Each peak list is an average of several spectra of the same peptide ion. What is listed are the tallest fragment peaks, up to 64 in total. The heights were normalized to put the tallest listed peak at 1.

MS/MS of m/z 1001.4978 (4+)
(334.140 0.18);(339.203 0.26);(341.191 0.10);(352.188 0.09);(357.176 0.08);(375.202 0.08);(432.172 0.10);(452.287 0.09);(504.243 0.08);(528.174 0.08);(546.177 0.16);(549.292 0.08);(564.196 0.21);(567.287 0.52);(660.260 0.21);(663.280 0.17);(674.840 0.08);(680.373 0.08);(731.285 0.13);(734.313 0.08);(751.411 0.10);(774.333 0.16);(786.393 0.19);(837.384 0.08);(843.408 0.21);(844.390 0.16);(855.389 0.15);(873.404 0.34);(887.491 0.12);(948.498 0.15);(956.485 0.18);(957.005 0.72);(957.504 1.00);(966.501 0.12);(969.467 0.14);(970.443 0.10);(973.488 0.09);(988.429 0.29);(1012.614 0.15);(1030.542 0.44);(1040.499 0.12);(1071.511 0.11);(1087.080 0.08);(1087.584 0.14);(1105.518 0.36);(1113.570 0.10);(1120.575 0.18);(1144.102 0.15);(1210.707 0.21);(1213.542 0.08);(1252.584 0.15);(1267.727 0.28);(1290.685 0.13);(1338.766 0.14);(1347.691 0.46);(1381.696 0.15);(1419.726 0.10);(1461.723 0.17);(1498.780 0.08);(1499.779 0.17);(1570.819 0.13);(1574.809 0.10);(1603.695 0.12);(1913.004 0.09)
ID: TTN[+0.9840]DMPIVDPQGFDALNLFPLQINPHFTNALPEGHK
Reliability: 99%
Alternative assignments: none in contention
Formula: C181H272N46O55S; Bond coverage: 19 of 35; From protein: Peptidase E (pepE, P0A7C6); Position in protein: 132-167
Peaks accounted for:
957.504	y17^2 isotope
957.005	y17^2
567.287	y5
1347.691	y12
1030.542	y18^2
873.404	b8
988.429	b9
339.203	internal PLQ
564.196	b5
334.140	internal FDA
1461.723	y13
774.333	b7
1144.102	y20^2
855.389	b8-18
948.498	y9-18
1087.584	y19^2 isotope
966.501	y9
1603.695	b15
1113.570	y10
751.411	y7
341.191	y3
1574.809	y14
452.287	internal PLQI
1913.004	y17
1087.080	y19^2
680.373	y6
375.202	internal NLF
1213.542	b11

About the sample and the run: Species of origin: Escherichia coli. Ion dissociation was performed by HCD.